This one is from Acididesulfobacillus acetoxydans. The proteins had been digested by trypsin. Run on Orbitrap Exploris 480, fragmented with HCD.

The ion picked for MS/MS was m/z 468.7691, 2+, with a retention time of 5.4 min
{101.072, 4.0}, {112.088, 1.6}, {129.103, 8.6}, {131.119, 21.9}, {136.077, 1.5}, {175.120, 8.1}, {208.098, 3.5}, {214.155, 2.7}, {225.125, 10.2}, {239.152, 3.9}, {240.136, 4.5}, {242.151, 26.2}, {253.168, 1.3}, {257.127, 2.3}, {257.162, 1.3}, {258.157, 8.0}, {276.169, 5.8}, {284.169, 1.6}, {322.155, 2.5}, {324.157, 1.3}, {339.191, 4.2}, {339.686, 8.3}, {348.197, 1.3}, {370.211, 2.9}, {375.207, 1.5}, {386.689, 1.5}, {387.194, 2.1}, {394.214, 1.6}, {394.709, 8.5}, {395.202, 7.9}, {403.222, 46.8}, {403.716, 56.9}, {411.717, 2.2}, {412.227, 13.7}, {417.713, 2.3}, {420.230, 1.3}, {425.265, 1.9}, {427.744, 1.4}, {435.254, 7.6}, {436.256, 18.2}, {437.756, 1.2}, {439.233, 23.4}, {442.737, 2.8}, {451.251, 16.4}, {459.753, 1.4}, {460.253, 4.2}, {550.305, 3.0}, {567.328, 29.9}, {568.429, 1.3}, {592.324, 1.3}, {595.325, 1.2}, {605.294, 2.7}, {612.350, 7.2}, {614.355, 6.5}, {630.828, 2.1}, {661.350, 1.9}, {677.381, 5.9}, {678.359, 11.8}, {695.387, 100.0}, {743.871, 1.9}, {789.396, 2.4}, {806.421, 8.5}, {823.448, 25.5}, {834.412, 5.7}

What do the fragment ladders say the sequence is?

In neutral form, the 2+ precursor at m/z 468.7691 has a mass of 935.524 Da.

Series: y; read from: C-terminus; start: water plus a proton (19.018):
y1 175.120: +156.102 = R
y2 276.169: +101.049 = T
y3 439.233: +163.064 = Y
y4 567.328: +128.095 = K
y5 695.387: +128.059 = Q
y6 823.448: +128.061 = Q
Spacing between the final y ion and MH+: 113.08 = L/I

Starting from a proton (1.007), the b series reads from the N-terminus:
b2 242.151: +241.144 = possibly L/I + Q
b3 370.211: +128.060 = Q

The match is IQQKYTR (calculated mass 935.519 Da). Telling L from I takes more than these masses.

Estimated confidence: 99%
Fragment assignments: 175.120 -> y1, 276.169 -> y2, 439.233 -> y3, 567.328 -> y4, 284.169 -> y4(2+), 695.387 -> y5, 348.197 -> y5(2+), 823.448 -> y6, 412.227 -> y6(2+), 242.151 -> b2, 370.211 -> b3, 258.157 -> y2-H2O, 550.305 -> y4-NH3, 677.381 -> y5-H2O, 678.359 -> y5-NH3, 339.191 -> y5-H2O(2+), 339.686 -> y5-NH3(2+), 806.421 -> y6-NH3, 403.222 -> y6-H2O(2+), 403.716 -> y6-NH3(2+), 225.125 -> b2-NH3, 214.155 -> a2, 460.253 -> parent-NH3(2+), 257.127 -> internal-QQ, 257.162 -> internal-QK, 420.230 -> internal-QKY, 101.072 -> imm. Q, 112.088 -> imm. R-NH3, 136.077 -> imm. Y